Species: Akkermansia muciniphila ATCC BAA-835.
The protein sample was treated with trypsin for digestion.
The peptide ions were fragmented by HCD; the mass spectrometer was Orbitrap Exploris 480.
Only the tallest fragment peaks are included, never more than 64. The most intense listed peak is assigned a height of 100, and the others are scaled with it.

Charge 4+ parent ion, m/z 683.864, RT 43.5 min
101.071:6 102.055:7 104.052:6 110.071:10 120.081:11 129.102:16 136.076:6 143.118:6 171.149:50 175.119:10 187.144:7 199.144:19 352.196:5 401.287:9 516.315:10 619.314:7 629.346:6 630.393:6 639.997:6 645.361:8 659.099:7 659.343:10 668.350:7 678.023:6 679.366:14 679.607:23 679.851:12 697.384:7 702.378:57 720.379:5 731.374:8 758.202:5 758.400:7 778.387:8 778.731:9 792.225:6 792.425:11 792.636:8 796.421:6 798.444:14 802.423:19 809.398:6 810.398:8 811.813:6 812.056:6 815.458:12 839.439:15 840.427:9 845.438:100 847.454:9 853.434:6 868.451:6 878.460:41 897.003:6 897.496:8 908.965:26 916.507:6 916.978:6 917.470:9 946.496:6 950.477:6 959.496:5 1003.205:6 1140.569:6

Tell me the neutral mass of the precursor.
Neutral mass = 4 × (m/z − 1.00728) = 2731.427 Da.

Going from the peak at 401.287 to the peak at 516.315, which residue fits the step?
Between the peaks lies a gap of 115.028, matching aspartate (D), for which the residue mass is 115.027.

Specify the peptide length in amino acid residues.
Its length is 24 residues.

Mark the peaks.
175.119 -> y1 +R, 401.287 -> y3 +IL, 516.315 -> y4 +D, 645.361 -> y5 +E, 702.378 -> y6 +G, 815.458 -> y7 +L, 916.507 -> y8 +T, 778.731 -> y20^3, 802.423 -> y21^3 +A, 845.438 -> y22^3 +E, 878.460 -> y23^3 +V, 659.099 -> y23^4, 199.144 -> b2 +VV, 809.398 -> b14^2, 908.965 -> b16^2 +AK, 959.496 -> b17^2 +T, 639.997 -> b17^3, 853.434 -> b23^3, 798.444 -> y7-17, 950.477 -> b17-18^2, 171.149 -> a2, 679.366 -> parent-18^4, 679.607 -> parent-17^4, 102.055 -> imm. E, 136.076 -> imm. Y

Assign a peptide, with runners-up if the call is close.
1. VVEAGRDAEELYREAKTLGEDILR, almost certain